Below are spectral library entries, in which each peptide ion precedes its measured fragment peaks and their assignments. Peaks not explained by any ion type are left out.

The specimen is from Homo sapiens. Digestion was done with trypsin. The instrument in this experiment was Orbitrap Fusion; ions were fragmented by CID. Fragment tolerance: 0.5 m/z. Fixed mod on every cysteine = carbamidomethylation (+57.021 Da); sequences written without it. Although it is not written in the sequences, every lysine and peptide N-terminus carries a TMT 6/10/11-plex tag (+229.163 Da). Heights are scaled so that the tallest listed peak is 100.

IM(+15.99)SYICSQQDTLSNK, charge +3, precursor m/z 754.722
<pre>
376.34: 28.94 y1
490.32: 24.49 y2 or b2
560.44: 17.41 y3-17
577.37: 68.16 y3 or b3
616.37: 11.28 y9-18^2
673.43: 9.12 y4-17
679.02: 20.49 b9^2
690.39: 18.41 y4
705.44: 13.31 y10^2
736.74: 37.57 b10^2
778.03: 38.75 b11-18^2
787.00: 55.72 b11^2
834.50: 100.00 b12-18^2 or y12-18^2
853.58: 29.18 b5
886.94: 21.96 y13^2 or b13^2
</pre>
Reliability: 0.99

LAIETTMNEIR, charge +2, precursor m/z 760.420
<pre>
288.30: 30.15 y2
343.34: 24.30 b1
527.41: 30.87 b3
656.33: 57.48 b4
751.51: 100.00 prec-18^2
840.34: 20.78 b6-18
864.44: 49.59 y7
989.45: 28.67 b7
993.27: 38.96 y8
1177.48: 60.04 y10
</pre>
Reliability: 0.99

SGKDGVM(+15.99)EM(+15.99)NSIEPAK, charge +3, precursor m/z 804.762
<pre>
376.25: 2.27 y1
423.87: 9.28 b4^2
544.35: 14.67 y3
545.29: 2.44 y3 isotope
640.11: 3.11 b8^2
673.35: 5.27 y4
762.16: 21.51 b10-17^2
768.41: 3.68 y5-18
769.31: 2.08 y5-18 isotope
770.60: 2.16 b10^2
783.46: 100.00 y12^2
786.36: 8.64 y5
787.31: 3.01 y5 isotope
987.49: 2.05 y7
</pre>
Reliability: 0.99

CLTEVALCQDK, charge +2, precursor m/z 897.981
<pre>
376.27: 86.19 y1
390.18: 31.28 b1
503.42: 21.26 b2
604.37: 23.00 b3
619.42: 31.86 y3
733.29: 92.32 b4
779.34: 79.78 y4
832.20: 95.82 b5
888.74: 66.11 prec-18^2
903.36: 48.52 b6
963.27: 85.24 y6
964.32: 19.46 y6 isotope
1016.46: 67.12 b7
1062.24: 57.99 y7
1176.32: 25.25 b8
1191.33: 26.11 y8
1292.33: 36.76 y9
1405.67: 33.63 y10
1419.56: 100.00 b10
1420.42: 32.06 b10 isotope
</pre>
Reliability: 0.99